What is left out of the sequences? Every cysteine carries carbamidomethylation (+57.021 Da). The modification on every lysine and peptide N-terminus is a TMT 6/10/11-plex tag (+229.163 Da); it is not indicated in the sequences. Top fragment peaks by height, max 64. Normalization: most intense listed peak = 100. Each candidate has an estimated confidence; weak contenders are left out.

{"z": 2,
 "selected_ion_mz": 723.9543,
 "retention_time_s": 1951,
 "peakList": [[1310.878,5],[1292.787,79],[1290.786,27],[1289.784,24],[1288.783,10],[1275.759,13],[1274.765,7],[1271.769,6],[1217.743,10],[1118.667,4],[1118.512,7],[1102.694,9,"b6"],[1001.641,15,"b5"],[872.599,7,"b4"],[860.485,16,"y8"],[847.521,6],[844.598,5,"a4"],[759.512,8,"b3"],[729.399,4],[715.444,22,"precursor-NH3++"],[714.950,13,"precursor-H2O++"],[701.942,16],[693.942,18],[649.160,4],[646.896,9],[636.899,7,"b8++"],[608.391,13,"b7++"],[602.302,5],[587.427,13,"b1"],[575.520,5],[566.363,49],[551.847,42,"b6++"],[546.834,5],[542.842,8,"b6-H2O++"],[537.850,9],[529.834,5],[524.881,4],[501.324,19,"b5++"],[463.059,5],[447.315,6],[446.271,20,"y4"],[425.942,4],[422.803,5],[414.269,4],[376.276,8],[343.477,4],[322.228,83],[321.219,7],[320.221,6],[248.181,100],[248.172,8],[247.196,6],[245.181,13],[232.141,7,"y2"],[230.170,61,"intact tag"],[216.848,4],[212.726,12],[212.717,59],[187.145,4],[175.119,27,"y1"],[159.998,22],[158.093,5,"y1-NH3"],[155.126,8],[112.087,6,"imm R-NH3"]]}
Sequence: KTALETIGR
Assignment confidence: 99%
Close rivals: none close
Precursor error: -2.1 ppm; Cleavages seen: 7 of 8; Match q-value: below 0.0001; Source protein: Large ribosomal subunit protein bL9 (rplI, Q31K30); Position in protein: 73-81

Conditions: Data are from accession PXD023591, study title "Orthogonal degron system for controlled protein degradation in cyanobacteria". Species: Synechococcus elongatus PCC 7942 = FACHB-805. The sample: strain: PCC 7942; method: TMT labelling, nanoLC-MS/MS Q Exactive HF-X, HCD DDA; mixed conditions: uninduced, 2 h induced, 4 h induced degron system (3 replicates each). Proteolysis: trypsin.